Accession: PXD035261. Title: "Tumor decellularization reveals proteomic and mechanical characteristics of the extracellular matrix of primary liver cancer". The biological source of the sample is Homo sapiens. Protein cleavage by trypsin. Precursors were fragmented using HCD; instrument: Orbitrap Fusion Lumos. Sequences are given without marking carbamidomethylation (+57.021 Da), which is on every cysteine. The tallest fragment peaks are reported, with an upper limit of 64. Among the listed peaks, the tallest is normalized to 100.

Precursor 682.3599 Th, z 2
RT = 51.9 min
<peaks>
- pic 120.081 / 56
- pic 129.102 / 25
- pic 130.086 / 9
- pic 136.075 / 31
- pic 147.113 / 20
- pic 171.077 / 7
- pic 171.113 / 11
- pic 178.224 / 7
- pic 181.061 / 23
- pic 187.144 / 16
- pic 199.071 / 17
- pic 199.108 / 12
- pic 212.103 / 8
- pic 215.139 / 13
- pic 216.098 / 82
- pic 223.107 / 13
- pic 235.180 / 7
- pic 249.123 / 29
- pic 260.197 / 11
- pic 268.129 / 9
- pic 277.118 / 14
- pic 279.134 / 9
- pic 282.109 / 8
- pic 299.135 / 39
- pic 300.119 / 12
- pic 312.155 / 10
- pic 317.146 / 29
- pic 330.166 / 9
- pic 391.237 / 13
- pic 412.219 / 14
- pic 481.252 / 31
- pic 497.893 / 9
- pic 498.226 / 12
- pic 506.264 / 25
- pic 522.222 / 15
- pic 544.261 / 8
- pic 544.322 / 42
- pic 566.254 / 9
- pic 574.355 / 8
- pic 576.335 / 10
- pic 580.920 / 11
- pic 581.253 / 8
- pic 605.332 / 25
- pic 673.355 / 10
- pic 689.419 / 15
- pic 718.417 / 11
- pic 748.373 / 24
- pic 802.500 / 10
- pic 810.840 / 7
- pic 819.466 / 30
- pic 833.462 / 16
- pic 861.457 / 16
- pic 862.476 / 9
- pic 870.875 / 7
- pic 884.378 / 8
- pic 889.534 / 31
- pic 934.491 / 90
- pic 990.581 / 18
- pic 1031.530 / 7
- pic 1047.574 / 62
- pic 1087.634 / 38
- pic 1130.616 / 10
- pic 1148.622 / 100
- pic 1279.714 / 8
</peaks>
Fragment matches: [(147.11, "y1 +K"), (260.20, "y2 +I"), (391.24, "y3 +M"), (506.26, "y4 +D"), (605.33, "y5 +V"), (718.42, "y6 +I"), (819.47, "y7 +T"), (934.49, "y8 +D"), (1047.57, "y9 +I"), (1148.62, "y10 +T"), (216.10, "b2 +SQ"), (317.15, "b3 +T"), (129.10, "y1-H2O"), (130.09, "y1-NH3"), (1130.62, "y10-H2O"), (199.07, "b2-NH3"), (299.14, "b3-H2O"), (300.12, "b3-NH3"), (412.22, "b4-H2O"), (673.36, "precursor-H2O++"), (187.14, "int TI-CO"), (215.14, "int TI"), (312.16, "int TID-H2O"), (330.17, "int TID")]
Best hit: SQTIDTIVDMIK
Est. probability: 99%
Precursor error: -0.9 ppm
Share of listed intensity explained: 52%
Bonds covered: 10 of 11
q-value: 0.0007
Protein match: Collagen alpha-1(VI) chain (COL6A1, P12109)
Species: Homo sapiens
Observed mass: 1362.705 Da
Specificity: one end was not made by the enzyme